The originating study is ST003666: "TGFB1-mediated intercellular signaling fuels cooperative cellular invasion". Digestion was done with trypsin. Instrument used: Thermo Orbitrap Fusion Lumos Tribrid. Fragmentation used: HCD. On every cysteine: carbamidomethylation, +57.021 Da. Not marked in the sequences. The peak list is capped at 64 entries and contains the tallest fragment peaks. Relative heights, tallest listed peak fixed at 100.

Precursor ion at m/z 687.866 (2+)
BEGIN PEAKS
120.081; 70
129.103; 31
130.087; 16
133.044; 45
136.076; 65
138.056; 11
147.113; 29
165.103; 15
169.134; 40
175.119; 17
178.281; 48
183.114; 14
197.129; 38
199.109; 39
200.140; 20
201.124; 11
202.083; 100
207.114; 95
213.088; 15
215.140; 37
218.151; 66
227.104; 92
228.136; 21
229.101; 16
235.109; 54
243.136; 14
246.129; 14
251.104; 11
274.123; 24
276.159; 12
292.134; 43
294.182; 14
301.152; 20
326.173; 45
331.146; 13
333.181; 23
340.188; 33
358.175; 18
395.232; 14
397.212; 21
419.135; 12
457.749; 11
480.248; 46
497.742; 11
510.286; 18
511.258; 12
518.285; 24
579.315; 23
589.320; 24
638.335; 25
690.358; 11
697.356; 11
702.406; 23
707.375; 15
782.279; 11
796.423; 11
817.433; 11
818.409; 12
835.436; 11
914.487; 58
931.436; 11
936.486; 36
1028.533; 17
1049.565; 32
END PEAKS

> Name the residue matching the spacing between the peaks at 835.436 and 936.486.
Gap 101.050: threonine (T), residue mass 101.048.

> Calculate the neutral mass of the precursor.
Take the m/z, subtract 1.00728, multiply what remains by 2, and you get 1373.717 Da.

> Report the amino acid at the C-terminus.
Lysine (K)

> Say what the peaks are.
y1+ +K 147.113, y2+ +A 218.151, y3+ +D 333.181, y4+ +F 480.248, y5+ +V 579.315, y6+ +Q 707.375, y7+ +Q 835.436, y8+ +T 936.486, y9+ +L 1049.565, y11++ +PE 638.335, b2+ +VP 197.129, b3+ +E 326.173, b7+ 796.423, y1-H2O+ 129.103, y1-NH3+ 130.087, y2-H2O+ 200.140, y2-NH3+ 201.124, y7-H2O+ 817.433, y7-NH3+ 818.409, a2+ 169.134, internal PEL 340.188, internal TQQ 358.175, internal PELTQQ 697.356, F immonium 120.081

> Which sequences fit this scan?
  VPELTQQVFDAK	very high, 99%

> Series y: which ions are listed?
y1, y2, y3, y4, y5, y6, y7, y8, y9 and y11.